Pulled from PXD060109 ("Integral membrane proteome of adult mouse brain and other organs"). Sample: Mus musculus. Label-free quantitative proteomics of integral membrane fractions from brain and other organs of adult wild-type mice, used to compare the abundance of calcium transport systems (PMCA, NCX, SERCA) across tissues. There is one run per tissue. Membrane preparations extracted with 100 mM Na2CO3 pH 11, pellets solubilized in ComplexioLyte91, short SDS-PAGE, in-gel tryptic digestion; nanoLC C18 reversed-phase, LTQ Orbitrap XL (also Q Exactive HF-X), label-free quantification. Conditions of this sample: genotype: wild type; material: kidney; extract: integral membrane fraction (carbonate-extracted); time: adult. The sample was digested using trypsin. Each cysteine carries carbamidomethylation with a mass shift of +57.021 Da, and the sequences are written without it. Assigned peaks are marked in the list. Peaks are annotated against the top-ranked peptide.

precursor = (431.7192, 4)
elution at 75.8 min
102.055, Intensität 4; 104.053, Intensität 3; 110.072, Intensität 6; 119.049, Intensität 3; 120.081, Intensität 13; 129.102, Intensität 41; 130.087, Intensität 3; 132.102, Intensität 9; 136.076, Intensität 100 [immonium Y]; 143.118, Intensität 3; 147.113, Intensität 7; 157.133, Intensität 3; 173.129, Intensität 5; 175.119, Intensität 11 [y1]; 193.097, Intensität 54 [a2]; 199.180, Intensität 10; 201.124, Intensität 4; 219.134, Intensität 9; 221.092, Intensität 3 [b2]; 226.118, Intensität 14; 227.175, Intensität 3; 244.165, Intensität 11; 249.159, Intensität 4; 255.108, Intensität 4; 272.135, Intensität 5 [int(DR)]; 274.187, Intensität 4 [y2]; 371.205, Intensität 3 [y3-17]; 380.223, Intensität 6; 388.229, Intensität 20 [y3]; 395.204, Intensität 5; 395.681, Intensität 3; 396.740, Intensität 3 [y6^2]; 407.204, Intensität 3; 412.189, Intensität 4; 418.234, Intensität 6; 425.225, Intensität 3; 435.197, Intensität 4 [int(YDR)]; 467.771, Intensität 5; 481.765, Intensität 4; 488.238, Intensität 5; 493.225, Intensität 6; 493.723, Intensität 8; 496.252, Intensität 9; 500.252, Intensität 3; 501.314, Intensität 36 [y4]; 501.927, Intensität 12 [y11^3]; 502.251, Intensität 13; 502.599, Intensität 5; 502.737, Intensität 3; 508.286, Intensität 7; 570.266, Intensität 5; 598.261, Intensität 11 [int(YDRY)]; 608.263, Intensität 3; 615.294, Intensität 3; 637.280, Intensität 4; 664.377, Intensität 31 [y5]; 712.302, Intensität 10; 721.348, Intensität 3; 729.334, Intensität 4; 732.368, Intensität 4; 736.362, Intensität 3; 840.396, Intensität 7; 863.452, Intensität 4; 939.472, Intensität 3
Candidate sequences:
* GYDRYYNKYINVR (confident)
Modified residues: none
Molecular formula: C79H114N22O22
Error: -0.1 ppm
Matched intensity: 49%
Protein's organism: Mus musculus
Measured neutral mass: 1722.848 Da